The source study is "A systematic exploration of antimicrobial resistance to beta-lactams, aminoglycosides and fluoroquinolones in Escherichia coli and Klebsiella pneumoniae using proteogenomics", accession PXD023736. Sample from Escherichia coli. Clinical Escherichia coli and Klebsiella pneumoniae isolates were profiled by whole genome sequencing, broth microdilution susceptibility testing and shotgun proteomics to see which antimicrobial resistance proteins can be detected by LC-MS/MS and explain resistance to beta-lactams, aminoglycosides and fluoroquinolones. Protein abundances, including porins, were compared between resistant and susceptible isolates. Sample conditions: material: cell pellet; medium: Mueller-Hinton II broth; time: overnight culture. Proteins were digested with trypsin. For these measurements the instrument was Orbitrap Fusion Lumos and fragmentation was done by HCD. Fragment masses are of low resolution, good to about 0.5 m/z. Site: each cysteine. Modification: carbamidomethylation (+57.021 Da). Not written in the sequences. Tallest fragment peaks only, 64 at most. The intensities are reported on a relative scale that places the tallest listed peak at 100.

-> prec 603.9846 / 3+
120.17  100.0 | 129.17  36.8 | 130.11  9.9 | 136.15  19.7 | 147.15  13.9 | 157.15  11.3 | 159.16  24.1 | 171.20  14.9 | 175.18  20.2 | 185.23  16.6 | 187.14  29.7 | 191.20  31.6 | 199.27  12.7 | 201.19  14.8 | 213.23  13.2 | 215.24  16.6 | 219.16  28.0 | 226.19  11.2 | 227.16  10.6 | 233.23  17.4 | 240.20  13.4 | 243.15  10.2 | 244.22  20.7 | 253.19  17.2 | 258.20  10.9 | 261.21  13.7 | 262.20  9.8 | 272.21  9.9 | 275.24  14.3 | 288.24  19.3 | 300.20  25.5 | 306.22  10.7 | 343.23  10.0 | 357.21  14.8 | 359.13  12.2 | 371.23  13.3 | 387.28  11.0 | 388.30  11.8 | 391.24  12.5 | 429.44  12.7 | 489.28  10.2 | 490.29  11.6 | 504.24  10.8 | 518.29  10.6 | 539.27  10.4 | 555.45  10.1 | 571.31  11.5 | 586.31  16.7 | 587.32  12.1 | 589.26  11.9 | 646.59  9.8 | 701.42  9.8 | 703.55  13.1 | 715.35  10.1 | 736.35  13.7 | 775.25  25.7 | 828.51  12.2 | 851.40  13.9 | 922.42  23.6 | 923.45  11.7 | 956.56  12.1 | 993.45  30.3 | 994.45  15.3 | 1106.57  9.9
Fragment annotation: 147.15 -> y1, 275.24 -> y2, 589.26 -> y5, 736.35 -> y6, 851.40 -> y7, 922.42 -> y8, 993.45 -> y9, 1106.57 -> y10, 703.55 -> y13(2+), 219.16 -> b2, 306.22 -> b3, 129.17 -> y1-18, 258.20 -> y2-17, 571.31 -> y5-18, 387.28 -> b4-18, 191.20 -> a2, 490.29 -> a5, 288.24 -> b3-18 or b6(2+), 518.29 -> y4 or b5, 120.17 -> imm. F, 923.45 -> y8 iso1, 994.45 -> y9 iso1
Call: FASVLGEIAADFAQDKK (99%)
Modifications: none | Error: +0.6 ppm | Bond coverage: 11 of 16 | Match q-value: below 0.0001 | Source protein: N-methyl-L-tryptophan oxidase (solA, P58523) | Residues: 342-358 | Protein's organism: Escherichia coli